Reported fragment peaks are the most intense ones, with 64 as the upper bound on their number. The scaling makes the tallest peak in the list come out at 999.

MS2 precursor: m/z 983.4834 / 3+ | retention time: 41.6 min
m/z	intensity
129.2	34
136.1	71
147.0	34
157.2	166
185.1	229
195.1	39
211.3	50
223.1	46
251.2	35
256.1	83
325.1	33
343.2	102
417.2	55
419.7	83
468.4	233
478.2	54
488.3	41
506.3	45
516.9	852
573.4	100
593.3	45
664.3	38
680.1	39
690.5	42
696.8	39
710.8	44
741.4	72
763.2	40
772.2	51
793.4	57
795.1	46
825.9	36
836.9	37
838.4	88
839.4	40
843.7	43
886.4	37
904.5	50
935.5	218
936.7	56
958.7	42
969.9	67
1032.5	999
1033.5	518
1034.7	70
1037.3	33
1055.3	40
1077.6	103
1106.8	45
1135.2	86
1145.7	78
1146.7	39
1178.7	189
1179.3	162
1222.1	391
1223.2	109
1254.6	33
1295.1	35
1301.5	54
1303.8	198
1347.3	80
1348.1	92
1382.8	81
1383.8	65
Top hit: LAASYSSDSENQGSYSGVIPPPPGRGQVK, probability 99%
PTMs: none; Mass error: -1.0 ppm; Intensity explained: 76%; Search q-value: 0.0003; Source protein: RalBP1-associated Eps domain-containing protein 1 (Reps1, O54916); Protein's organism: Mus musculus; Neutral mass: 2947.428 Da; Order not shown by the fragments: L1-A2, S9-V18, P23-V28
Annotation:
129.2	34	n/a
136.1	71	Imm-Y
147.0	34	y1
157.2	166	a2
185.1	229	b2
195.1	39	n/a
211.3	50	n/a
223.1	46	n/a
251.2	35	n/a
256.1	83	b3
325.1	33	b4-H2O
343.2	102	b4
417.2	55	n/a
419.7	83	y8^2
468.4	233	y9^2
478.2	54	a5
488.3	41	b5-H2O
506.3	45	b5
516.9	852	y10^2
573.4	100	y11^2
593.3	45	b6
664.3	38	n/a
680.1	39	b7
690.5	42	n/a
696.8	39	n/a
710.8	44	n/a
741.4	72	y7
763.2	40	n/a
772.2	51	n/a
793.4	57	n/a
795.1	46	n/a
825.9	36	n/a
836.9	37	n/a
838.4	88	y8
839.4	40	n/a
843.7	43	n/a
886.4	37	n/a
904.5	50	n/a
935.5	218	y9
936.7	56	y9 isotope
958.7	42	n/a
969.9	67	n/a
1032.5	999	y10
1033.5	518	y10 isotope
1034.7	70	n/a
1037.3	33	n/a
1055.3	40	n/a
1077.6	103	y21^2
1106.8	45	n/a
1135.2	86	y22^2
1145.7	78	y11
1146.7	39	y11 isotope
1178.7	189	y23^2
1179.3	162	n/a
1222.1	391	y24^2
1223.2	109	n/a
1254.6	33	n/a
1295.1	35	n/a
1301.5	54	n/a
1303.8	198	y25^2
1347.3	80	y26^2
1348.1	92	n/a
1382.8	81	y27^2
1383.8	65	n/a

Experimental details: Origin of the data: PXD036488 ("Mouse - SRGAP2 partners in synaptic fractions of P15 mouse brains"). Organism of origin: Mus musculus. Protease for the digest: trypsin. The instrument in this experiment was Orbitrap Fusion; ions were fragmented by HCD. Fragment tolerance: 0.5 m/z.